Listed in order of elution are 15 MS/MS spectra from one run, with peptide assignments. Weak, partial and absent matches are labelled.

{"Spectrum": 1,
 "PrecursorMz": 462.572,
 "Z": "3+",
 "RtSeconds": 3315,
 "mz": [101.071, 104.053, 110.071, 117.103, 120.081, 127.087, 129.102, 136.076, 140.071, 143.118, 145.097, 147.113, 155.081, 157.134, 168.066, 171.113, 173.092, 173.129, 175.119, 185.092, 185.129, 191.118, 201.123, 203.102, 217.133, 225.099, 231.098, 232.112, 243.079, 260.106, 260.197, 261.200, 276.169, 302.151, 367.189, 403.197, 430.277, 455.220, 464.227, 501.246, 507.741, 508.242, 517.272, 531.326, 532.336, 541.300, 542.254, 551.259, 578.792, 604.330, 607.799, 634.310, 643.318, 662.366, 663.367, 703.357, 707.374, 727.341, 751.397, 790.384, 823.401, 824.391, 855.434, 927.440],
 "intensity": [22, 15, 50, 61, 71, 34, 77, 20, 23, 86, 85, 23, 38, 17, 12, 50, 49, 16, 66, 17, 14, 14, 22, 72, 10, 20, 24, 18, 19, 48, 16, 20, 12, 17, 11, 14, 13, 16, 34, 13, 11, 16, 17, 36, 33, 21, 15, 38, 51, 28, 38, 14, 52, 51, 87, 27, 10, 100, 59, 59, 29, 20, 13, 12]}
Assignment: VALSSHSWNVER via the M+1 peak
Certainty: 0.99
Modifications: none | Intensity explained: 29% | Protein's organism: Nematostella vectensis
Fragment annotation: 110.071 immonium H; 143.118 a2; 171.113 b2; 175.119 y1; 455.220 y7-H2O++; 464.227 y7++; 507.741 y8++; 508.242 y8++ M+1; 517.272 y4; 542.254 y9-H2O++; 551.259 y9++; 607.799 y10++; 634.310 y11-H2O++; 643.318 y11++; 703.357 y5; 790.384 y6; 927.440 y7

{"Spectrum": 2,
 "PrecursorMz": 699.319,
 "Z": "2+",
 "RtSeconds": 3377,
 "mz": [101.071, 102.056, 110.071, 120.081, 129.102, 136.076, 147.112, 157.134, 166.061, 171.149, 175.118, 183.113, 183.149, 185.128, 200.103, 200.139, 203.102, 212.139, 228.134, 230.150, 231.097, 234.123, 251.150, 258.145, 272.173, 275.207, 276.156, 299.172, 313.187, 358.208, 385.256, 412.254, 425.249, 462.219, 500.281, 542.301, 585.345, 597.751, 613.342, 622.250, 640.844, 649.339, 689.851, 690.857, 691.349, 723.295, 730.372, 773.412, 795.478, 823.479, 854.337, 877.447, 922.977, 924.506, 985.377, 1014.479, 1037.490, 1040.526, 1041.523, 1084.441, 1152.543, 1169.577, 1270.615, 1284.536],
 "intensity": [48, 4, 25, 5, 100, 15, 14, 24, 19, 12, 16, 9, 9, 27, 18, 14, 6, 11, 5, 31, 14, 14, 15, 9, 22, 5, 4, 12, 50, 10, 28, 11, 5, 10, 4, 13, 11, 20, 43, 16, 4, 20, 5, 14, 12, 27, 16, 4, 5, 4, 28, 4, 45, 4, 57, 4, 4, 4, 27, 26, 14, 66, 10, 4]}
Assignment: IAQVMMTC(cam)GEEK via the M+1 peak
Certainty: 0.99
Modifications: carbamidomethylation on C8 | Intensity explained: 43% | Protein's organism: Nematostella vectensis
Fragment annotation: 101.071 immonium Q; 102.056 immonium E; 129.102 y1-H2O; 147.112 y1; 157.134 a2; 185.128 b2; 258.145 y2-H2O; 276.156 y2; 299.172 internal AQV; 313.187 b3; 412.254 b4; 462.219 y4; 597.751 y10-H2O++; 622.250 y5; 723.295 y6; 854.337 y7; 985.377 y8; 1084.441 y9

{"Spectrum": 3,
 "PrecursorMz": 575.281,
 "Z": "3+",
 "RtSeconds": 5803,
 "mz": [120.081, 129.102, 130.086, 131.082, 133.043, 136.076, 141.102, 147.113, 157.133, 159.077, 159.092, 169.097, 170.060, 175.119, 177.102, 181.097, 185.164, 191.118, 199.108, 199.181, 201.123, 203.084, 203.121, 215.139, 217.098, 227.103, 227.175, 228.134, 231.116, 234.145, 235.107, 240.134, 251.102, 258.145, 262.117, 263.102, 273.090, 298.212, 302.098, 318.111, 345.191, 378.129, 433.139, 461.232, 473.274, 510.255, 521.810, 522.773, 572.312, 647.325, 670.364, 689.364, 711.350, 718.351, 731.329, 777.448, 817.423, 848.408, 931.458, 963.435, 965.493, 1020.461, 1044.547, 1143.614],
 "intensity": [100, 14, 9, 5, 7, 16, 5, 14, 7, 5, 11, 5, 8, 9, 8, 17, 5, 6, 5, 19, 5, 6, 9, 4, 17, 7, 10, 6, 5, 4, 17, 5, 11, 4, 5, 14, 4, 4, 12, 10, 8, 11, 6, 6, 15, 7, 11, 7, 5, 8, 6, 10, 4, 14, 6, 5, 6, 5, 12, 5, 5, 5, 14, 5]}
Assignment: FDDAMVLNVAHAYEK via the M+1 peak
Certainty: 0.99
Modifications: none | Intensity explained: 52%
Fragment annotation: 120.081 immonium F; 129.102 y1-H2O; 130.086 y1-NH3; 136.076 immonium Y; 147.113 y1; 203.084 internal AM; 203.121 internal MV-CO; 228.134 internal LN; 231.116 internal MV; 235.107 a2; 258.145 y2-H2O; 263.102 b2; 302.098 internal DDA; 318.111 internal DAM; 378.129 b3; 433.139 internal DDAM; 510.255 y4; 522.773 y9++; 572.312 y10++; 718.351 y6; 817.423 y7; 931.458 y8; 1044.547 y9; 1143.614 y10

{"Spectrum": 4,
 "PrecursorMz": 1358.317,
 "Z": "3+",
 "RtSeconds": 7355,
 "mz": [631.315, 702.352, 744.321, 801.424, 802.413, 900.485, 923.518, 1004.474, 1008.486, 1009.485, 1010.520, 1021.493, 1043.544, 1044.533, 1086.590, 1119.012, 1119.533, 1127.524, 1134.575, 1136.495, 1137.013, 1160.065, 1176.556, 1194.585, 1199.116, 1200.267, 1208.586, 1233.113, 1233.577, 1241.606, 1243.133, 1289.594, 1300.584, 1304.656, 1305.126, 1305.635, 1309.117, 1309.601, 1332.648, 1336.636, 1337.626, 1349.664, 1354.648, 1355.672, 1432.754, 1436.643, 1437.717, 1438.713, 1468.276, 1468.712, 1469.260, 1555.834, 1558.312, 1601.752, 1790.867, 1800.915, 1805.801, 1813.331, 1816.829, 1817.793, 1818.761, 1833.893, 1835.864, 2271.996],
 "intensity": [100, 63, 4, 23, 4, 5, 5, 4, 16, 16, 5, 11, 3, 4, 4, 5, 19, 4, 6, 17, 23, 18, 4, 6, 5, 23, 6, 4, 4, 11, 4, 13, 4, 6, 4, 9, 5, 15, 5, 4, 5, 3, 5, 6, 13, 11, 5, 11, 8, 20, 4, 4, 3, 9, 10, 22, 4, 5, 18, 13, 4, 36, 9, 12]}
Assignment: VLSFPSC(cam)SPSKPDLTALPGTSLGC(cam)YFC(cam)NDVVAPGNSTR via the M+1 peak
Certainty: 0.60
Fragment annotation: 631.315 y6; 702.352 y7; 801.424 y8; 900.485 y9; 1136.495 y21++; 1289.594 y12; 1436.643 y13; 1800.915 b17; 1813.331 y34++; 2271.996 y21

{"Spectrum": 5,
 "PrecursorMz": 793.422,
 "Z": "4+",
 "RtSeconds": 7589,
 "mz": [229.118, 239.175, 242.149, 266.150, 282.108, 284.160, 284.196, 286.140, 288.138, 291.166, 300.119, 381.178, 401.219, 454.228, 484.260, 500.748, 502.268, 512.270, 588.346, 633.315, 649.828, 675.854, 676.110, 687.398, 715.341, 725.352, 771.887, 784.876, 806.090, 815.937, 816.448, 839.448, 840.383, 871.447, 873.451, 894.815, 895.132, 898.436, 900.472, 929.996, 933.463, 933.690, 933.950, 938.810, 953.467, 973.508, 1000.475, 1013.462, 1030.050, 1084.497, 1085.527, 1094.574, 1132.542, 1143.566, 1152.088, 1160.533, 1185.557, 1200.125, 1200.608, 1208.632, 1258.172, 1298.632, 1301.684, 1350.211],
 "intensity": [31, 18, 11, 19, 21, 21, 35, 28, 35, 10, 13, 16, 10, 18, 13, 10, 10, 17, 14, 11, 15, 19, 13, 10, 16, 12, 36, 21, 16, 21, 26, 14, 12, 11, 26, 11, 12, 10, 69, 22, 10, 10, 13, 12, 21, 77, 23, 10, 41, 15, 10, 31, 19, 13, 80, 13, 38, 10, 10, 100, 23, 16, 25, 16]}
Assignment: LAVADPSVLDELSLDEEMKNTLLNNIRR via the M+2 peak
Certainty: 0.99
Modifications: none | Intensity explained: 57%
Fragment annotation: 229.118 internal LD; 242.149 internal AVA; 266.150 internal PSV-H2O; 282.108 internal DPS-H2O; 284.160 internal PSV; 284.196 b3; 286.140 internal VAD; 300.119 internal DPS; 512.270 internal PSVLD; 806.090 y20+++; 815.937 y13++; 873.451 y14++; 900.472 y23+++; 929.996 y15++; 938.810 y24+++; 973.508 y16++; 1030.050 y17++; 1085.527 b20++; 1094.574 y18++; 1143.566 y19-NH3++; 1152.088 y19++; 1200.125 y20-NH3++; 1208.632 y20++; 1258.172 y21++; 1301.684 y22++; 1350.211 y23++

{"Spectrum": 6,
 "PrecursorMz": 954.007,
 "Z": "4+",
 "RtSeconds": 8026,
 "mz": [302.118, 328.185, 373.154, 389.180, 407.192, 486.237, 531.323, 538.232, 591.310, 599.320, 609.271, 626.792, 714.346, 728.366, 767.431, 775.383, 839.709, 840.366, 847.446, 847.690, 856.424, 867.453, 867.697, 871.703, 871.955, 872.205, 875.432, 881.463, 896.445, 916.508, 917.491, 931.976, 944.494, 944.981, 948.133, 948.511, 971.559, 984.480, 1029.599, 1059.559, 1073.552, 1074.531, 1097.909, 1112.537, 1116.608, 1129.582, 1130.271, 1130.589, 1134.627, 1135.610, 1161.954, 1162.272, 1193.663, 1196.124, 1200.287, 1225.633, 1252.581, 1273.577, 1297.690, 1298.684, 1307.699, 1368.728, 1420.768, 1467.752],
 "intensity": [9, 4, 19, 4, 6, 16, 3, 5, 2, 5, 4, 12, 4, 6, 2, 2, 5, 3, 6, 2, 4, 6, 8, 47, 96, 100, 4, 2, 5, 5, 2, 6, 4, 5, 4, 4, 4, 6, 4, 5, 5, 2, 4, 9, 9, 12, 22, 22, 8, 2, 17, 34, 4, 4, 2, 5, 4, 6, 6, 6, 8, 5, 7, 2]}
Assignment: VDIPPDSTSAVRPEDPSILQLIELIQQQHSEISR via the M+2 peak
Certainty: 0.90
Modifications: none | Intensity explained: 49% | Protein's organism: Nematostella vectensis
Fragment annotation: 328.185 b3; 591.310 y5; 728.366 y6; 856.424 y7; 871.703 y31++++; 871.955 y31++++ M+1; 872.205 y31++++ M+2; 984.480 y8; 1112.537 y9; 1116.608 y19++; 1129.582 y30+++; 1161.954 y31+++; 1225.633 y10; 1467.752 y12

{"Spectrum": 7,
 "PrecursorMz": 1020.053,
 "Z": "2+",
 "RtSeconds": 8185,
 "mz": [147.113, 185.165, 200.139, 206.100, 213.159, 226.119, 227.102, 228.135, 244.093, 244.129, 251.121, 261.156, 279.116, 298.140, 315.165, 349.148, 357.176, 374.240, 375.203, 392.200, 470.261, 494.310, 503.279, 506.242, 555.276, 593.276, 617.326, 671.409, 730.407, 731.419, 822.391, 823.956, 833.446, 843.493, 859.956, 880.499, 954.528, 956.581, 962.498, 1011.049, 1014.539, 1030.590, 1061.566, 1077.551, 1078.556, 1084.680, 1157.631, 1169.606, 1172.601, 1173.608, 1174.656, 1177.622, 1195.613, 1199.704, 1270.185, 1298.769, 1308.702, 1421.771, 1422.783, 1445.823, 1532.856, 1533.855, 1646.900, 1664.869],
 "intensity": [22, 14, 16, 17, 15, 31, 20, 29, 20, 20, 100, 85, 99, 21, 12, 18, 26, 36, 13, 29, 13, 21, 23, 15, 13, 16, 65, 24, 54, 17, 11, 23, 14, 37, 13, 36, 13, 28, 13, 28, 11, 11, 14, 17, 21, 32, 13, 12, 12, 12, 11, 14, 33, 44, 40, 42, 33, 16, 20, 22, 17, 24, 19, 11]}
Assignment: MFLNSFVDKLIINELNK via the M+1 peak
Certainty: 0.99
Modifications: none | Intensity explained: 74%
Fragment annotation: 147.113 y1; 200.139 internal LN-CO; 228.135 internal LN; 244.093 internal NE; 244.129 y2-NH3; 251.121 a2; 261.156 y2; 279.116 b2; 315.165 internal LNS; 349.148 internal NSF; 357.176 internal INE; 374.240 y3; 375.203 internal FLN; 392.200 b3; 470.261 internal IINE; 503.279 y4; 506.242 b4; 593.276 b5; 617.326 y5; 730.407 y6; 822.391 b7-NH3; 823.956 y14++; 843.493 y7; 880.499 y15++; 956.581 y8; 1011.049 precursor-NH3++; 1084.680 y9; 1177.622 b10-H2O; 1195.613 b10; 1199.704 y10; 1298.769 y11; 1308.702 b11; 1421.771 b12; 1422.783 b12 M+1; 1445.823 y12; 1532.856 y13; 1533.855 y13 M+1; 1646.900 y14; 1664.869 b14

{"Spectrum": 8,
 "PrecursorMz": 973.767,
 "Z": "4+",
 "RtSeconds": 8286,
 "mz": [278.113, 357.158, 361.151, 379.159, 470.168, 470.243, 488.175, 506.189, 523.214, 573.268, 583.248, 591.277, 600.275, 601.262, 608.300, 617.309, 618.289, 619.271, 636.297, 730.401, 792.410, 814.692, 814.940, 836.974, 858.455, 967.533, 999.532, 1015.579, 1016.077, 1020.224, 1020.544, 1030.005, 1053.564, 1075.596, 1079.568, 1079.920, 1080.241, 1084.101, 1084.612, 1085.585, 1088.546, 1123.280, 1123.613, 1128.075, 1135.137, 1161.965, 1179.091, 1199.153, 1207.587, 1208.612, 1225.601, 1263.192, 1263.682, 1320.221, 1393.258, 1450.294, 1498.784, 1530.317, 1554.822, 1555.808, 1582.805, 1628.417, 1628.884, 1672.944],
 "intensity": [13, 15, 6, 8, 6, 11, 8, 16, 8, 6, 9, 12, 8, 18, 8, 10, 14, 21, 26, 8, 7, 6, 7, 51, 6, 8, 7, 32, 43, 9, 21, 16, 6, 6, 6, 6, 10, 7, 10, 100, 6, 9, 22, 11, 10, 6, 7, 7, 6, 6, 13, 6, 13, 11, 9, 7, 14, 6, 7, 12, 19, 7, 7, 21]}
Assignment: GSTYNIPVC(cam)IFLQETHPFIPPLVYVRPTSTMAIK via the M+2 peak
Certainty: 0.80
Runners-up: GSTYNIPVC(cam)IFLQ(deam)ETHPFIPPLVYVRPTSTMAIK via the M+1 peak (0.10)
Either deamidation, or the instrument picked a heavier isotope.
Protein's organism: Nematostella vectensis
Fragment annotation (best match): 278.113 internal YN; 357.158 internal PVC(cam); 361.151 internal TYN-H2O; 379.159 internal TYN; 470.243 internal IPVC(cam); 506.189 b5-NH3; 523.214 b5; 608.300 a6; 617.309 internal PVC(cam)IF; 618.289 b6-H2O; 619.271 b6-NH3; 636.297 b6; 836.974 y15++; 1015.579 y18++; 1016.077 y18++ M+1; 1075.596 y19-NH3++; 1084.101 y19++; 1084.612 y19++ M+1; 1085.585 y28+++; 1123.280 y29+++; 1123.613 y29+++ M+1; 1199.153 y21++; 1263.192 y22++; 1393.258 y24++; 1672.944 y15

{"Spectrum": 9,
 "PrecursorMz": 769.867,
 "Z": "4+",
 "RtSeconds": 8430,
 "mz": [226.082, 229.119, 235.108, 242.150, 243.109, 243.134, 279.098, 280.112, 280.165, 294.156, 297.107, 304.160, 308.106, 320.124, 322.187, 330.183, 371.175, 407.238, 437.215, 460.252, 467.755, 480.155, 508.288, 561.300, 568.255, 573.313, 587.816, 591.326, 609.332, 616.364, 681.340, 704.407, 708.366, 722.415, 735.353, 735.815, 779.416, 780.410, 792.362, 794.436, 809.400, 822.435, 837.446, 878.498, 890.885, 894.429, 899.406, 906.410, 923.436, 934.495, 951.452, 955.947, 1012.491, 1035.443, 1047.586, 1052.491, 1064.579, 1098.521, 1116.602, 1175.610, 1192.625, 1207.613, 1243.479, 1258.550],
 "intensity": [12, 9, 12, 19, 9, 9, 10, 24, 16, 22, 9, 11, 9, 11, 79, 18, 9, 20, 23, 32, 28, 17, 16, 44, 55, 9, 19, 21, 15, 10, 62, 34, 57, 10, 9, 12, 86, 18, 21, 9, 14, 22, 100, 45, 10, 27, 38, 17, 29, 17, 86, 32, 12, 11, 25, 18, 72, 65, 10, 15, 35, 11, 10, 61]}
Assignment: YDMC(cam)GKTEEEKVIVDILENQLMDFR via the M+1 peak
Certainty: 0.99
Modifications: carbamidomethylation on C4 | Intensity explained: 25% | Protein's organism: Nematostella vectensis
Fragment annotation: 279.098 b2; 322.187 y2; 437.215 y3; 568.255 y4; 681.340 y5; 735.815 b12++; 792.362 b13++; 809.400 y6; 890.885 b15-NH3++; 899.406 b15++; 906.410 y7-NH3; 923.436 y7; 955.947 b16++; 1012.491 b17++; 1052.491 y8

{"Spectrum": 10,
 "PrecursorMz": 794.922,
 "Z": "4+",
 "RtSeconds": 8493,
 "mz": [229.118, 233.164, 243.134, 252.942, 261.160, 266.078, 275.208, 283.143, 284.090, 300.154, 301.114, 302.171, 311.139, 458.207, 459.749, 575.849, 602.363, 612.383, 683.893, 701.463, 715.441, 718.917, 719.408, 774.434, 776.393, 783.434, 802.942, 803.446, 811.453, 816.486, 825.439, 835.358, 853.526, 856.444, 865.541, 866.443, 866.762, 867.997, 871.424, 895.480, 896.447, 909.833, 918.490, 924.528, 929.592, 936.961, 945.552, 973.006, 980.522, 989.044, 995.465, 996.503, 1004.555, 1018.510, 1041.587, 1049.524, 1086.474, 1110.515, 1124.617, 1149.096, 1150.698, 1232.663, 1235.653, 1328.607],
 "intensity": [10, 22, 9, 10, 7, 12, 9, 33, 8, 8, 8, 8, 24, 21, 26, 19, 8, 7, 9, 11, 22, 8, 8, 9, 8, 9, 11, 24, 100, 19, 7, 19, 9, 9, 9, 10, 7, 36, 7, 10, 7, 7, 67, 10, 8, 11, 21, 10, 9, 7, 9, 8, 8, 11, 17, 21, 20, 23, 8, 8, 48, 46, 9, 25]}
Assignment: FYFIGDDDLLEILGQATNPTVIQSHLKK via the M+1 peak
Certainty: 0.90
Modifications: none | Intensity explained: 40% | Protein's organism: Nematostella vectensis
Fragment annotation: 275.208 y2; 283.143 a2; 311.139 b2; 458.207 b3; 575.849 y10++; 612.383 y5; 718.917 y13++; 774.434 y14-NH3++; 802.942 y15-NH3++; 803.446 y15-NH3++ M+1; 811.453 y15++; 853.526 y7; 867.997 y16++; 924.528 y17++; 1086.474 b9; 1150.698 y10; 1328.607 b11

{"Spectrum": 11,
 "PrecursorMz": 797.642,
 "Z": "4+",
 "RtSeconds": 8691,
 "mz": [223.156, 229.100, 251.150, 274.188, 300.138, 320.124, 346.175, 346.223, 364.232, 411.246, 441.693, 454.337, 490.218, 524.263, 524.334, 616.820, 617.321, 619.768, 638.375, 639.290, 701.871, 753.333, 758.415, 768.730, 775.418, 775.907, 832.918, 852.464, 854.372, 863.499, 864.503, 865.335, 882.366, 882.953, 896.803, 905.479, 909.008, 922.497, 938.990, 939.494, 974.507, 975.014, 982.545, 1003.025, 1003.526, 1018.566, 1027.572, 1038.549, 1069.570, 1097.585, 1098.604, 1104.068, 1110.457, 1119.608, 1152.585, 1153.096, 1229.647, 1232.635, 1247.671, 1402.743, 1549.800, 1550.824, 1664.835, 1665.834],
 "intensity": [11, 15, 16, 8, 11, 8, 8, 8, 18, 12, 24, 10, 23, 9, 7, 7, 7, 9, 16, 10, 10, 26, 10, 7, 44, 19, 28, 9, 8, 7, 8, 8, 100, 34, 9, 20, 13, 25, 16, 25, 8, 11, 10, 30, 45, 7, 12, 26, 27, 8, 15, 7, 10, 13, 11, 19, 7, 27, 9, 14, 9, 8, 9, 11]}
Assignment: HIIC(cam)DNEPMAGALVDFGLYFFHNLHVR via the M+2 peak
Certainty: 0.99
Modifications: carbamidomethylation on C4 | Intensity explained: 78% | Protein's organism: Nematostella vectensis
Fragment annotation: 223.156 a2; 229.100 internal PM; 251.150 b2; 274.188 y2; 300.138 internal PMA; 320.124 internal DFG; 346.223 b3-H2O; 364.232 b3; 411.246 y3; 441.693 b7++; 490.218 b8++; 524.263 b4; 524.334 y4; 616.820 y9++; 617.321 y9++ M+1; 619.768 b11++; 638.375 y5; 639.290 b5; 701.871 y11++; 753.333 b6; 758.415 y6-NH3; 768.730 y20+++; 775.418 y6; 832.918 y13++; 882.366 b7; 905.479 y7-NH3; 922.497 y7; 938.990 y15++; 939.494 y15++ M+1; 974.507 y16++; 975.014 y16++ M+1; 1003.025 y17++; 1003.526 y17++ M+1; 1038.549 y18++; 1069.570 y8; 1104.068 y19++; 1110.457 b9; 1152.585 y20++; 1153.096 y20++ M+1; 1232.635 y9; 1402.743 y11; 1549.800 y12; 1664.835 y13; 1665.834 y13 M+1

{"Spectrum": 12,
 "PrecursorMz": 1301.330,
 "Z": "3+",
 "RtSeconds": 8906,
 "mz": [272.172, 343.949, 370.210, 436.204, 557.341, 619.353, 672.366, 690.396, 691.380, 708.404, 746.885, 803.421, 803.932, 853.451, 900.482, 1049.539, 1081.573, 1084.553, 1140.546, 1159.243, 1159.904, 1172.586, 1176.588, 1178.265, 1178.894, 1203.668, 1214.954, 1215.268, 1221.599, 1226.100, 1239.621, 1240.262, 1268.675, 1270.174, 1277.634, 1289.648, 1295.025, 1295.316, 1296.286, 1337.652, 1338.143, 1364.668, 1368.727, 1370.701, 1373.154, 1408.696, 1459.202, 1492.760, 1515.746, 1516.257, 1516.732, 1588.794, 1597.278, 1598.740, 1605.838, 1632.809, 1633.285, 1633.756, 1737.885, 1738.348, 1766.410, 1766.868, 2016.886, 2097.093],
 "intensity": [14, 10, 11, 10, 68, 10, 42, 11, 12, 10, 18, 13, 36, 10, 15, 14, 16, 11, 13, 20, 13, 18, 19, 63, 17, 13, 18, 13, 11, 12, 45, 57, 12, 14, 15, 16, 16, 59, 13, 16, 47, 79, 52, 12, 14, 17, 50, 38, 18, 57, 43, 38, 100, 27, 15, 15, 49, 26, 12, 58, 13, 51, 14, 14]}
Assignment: ALGQGPLAYLTAASHGLTEEAEDIKSTFELDDATLPR via the M+1 peak
Certainty: 0.99
Modifications: none | Intensity explained: 51%
Fragment annotation: 272.172 y2; 370.210 b4; 557.341 y5; 619.353 b7-H2O; 672.366 y6; 690.396 b8-H2O; 691.380 b8-NH3; 708.404 b8; 746.885 y13++; 803.421 y14++; 853.451 b9-H2O; 900.482 y8; 1140.546 y20++; 1176.588 y10; 1239.621 y35+++; 1277.634 y11; 1295.316 precursor-NH3+++; 1337.652 y24++; 1338.143 y24++ M+1; 1364.668 y12; 1373.154 y25++; 1408.696 y26++; 1459.202 y27++; 1492.760 y13; 1515.746 y28++; 1516.257 y28++ M+1; 1597.278 y29++; 1605.838 y14; 1632.809 y30++; 1737.885 y32++

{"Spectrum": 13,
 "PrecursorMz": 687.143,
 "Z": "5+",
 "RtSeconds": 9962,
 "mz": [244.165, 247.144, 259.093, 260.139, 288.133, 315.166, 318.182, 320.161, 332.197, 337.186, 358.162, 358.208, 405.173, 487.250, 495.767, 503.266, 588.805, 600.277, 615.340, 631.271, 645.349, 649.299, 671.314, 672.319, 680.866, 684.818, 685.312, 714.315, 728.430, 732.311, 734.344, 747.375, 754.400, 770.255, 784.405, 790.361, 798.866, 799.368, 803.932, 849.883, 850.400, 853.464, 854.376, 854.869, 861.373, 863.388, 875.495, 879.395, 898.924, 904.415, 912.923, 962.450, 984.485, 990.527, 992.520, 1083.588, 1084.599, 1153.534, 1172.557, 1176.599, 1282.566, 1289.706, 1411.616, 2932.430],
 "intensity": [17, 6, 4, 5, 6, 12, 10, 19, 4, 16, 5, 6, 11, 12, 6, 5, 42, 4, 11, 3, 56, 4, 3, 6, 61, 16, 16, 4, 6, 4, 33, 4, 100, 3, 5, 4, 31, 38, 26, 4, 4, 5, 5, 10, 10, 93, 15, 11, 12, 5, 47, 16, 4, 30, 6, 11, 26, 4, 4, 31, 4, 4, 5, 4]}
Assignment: AKDPQESEFHQAVEEVVFAIWDFLKENPK via the M+1 peak
Certainty: 0.99
Modifications: none | Intensity explained: 77% | Protein's organism: Nematostella vectensis
Fragment annotation: 244.165 y2; 247.144 internal VF; 259.093 internal EE; 315.166 b3; 318.182 internal VFA; 332.197 internal FAI; 358.162 internal VEE; 358.208 y3; 487.250 y4; 495.767 y8++; 503.266 y12+++; 588.805 y9++; 615.340 y5; 645.349 y10++; 649.299 b11++; 680.866 y11++; 684.818 b12++; 728.430 y6; 734.344 b13++; 754.400 y12++; 790.361 b14-NH3++; 798.866 b14++; 799.368 b14++ M+1; 803.932 y13++; 853.464 y14++; 854.376 b15-H2O++; 854.869 b15-NH3++; 863.388 b15++; 875.495 y7; 904.415 b16-NH3++; 912.923 b16++; 962.450 b17++; 990.527 y8; 1176.599 y9

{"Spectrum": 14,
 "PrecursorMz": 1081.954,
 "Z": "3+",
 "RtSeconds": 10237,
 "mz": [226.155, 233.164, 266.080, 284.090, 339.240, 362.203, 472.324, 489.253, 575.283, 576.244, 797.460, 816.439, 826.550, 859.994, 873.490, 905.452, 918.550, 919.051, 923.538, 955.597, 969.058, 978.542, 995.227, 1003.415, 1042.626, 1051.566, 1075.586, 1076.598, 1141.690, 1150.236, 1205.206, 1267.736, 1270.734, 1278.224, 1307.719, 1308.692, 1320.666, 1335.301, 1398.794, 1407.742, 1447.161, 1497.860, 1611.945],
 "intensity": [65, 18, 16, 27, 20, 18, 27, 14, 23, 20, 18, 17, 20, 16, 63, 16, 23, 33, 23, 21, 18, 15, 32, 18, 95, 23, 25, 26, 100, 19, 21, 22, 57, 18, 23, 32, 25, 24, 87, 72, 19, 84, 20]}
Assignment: LFGQELKFTEITPKIVQEVSEQLIALLR via the M+1 peak
Certainty: 0.90
Modifications: none | Intensity explained: 67% | Protein's organism: Nematostella vectensis
Fragment annotation: 226.155 internal PK; 233.164 a2; 339.240 internal PKI; 472.324 y4; 575.283 b5; 797.460 y14-NH3++; 826.550 y7; 873.490 b15++; 918.550 y16++; 919.051 y16++ M+1; 955.597 y8; 969.058 y17++; 978.542 b17-NH3++; 1042.626 y9; 1051.566 b18++; 1141.690 y10; 1205.206 y21-H2O++; 1270.734 y11; 1278.224 y22++; 1398.794 y12; 1407.742 b12; 1497.860 y13

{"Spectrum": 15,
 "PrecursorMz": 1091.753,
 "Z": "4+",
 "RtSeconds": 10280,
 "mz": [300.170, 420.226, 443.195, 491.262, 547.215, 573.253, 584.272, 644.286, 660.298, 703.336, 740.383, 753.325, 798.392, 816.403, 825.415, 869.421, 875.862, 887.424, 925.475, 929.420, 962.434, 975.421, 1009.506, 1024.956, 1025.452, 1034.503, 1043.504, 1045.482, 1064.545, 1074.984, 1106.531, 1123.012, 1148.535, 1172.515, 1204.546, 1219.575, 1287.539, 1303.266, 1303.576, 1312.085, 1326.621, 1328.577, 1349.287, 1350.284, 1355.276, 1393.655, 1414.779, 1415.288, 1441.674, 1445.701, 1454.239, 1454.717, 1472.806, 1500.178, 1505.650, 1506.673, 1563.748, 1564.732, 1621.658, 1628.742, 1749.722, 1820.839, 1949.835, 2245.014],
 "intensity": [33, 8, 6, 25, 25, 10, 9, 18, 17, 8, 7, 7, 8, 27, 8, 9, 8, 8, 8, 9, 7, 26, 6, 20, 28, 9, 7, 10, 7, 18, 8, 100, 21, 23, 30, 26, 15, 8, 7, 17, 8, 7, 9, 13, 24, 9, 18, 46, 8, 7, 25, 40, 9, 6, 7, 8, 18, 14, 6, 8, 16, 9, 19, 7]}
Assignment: WISADDLAAMYKDFISQYPVVSIEDAFDQDHWDAWSK via the M+1 peak
Certainty: 0.85
Runners-up: WISADDLAAMYKDFISQ(deam)YPVVSIEDAFDQDHWDAWSK (0.05)
Either deamidation, or the instrument picked a heavier isotope.
Modifications: none | Intensity explained: 46% | Protein's organism: Nematostella vectensis
Fragment annotation (best match): 300.170 b2; 420.226 y3; 491.262 y4; 644.286 y10++; 753.325 y12++; 929.420 y7; 975.421 y16++; 1024.956 y17++; 1025.452 y17++ M+1; 1123.012 y19++; 1172.515 y9; 1204.546 y20++; 1287.539 y10; 1303.576 y22-NH3++; 1312.085 y22++; 1355.276 y35+++; 1505.650 y12; 1563.748 y26++; 1749.722 y14; 1949.835 y16; 2245.014 y19

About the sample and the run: The sample derives from Nematostella vectensis. Protein cleavage by trypsin. Spectra from Q Exactive, fragmentation method HCD.